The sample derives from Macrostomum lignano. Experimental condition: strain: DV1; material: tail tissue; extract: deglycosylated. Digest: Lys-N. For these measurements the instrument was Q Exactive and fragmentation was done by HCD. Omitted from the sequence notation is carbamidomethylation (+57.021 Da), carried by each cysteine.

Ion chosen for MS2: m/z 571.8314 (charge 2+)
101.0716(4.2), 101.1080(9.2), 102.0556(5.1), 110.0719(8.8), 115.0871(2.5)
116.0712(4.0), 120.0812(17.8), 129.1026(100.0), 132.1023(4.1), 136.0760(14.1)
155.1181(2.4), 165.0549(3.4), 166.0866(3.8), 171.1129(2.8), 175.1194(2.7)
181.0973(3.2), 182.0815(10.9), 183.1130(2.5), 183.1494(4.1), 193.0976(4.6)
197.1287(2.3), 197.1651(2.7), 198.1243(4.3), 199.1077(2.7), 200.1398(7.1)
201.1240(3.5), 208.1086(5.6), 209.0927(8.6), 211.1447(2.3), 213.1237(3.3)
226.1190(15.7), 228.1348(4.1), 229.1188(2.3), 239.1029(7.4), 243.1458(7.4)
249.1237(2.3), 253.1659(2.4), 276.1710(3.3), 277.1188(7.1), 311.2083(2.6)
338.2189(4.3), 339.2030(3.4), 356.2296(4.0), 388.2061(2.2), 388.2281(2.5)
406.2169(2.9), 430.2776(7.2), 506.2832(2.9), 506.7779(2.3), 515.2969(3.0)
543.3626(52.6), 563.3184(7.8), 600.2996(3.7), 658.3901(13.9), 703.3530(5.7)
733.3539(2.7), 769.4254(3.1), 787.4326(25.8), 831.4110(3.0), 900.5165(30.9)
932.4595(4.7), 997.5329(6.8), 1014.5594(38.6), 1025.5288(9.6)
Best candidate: KNIEDLRAAI
Chance of being right: 0.99
PTMs: none
Elemental formula: C49H87N15O16
Precursor error: +2.4 ppm
Share of listed intensity explained: 48%
What each peak is: {"132.1023": "y1", "430.2776": "y4", "543.3626": "y5", "658.3901": "y6", "787.4326": "y7", "900.5165": "y8", "1014.5594": "y9", "243.1458": "b2", "356.2296": "b3", "600.2996": "b5", "506.2832": "b9^2", "769.4254": "y7-18", "997.5329": "y9-17", "226.1190": "b2-17", "338.2189": "b3-18", "339.2030": "b3-17", "101.1080": "a1", "563.3184": "precursor-17^2", "200.1398": "NI-28 internal", "201.1240": "DL-28 internal", "228.1348": "NI internal", "229.1188": "DL internal", "102.0556": "imm(E)"}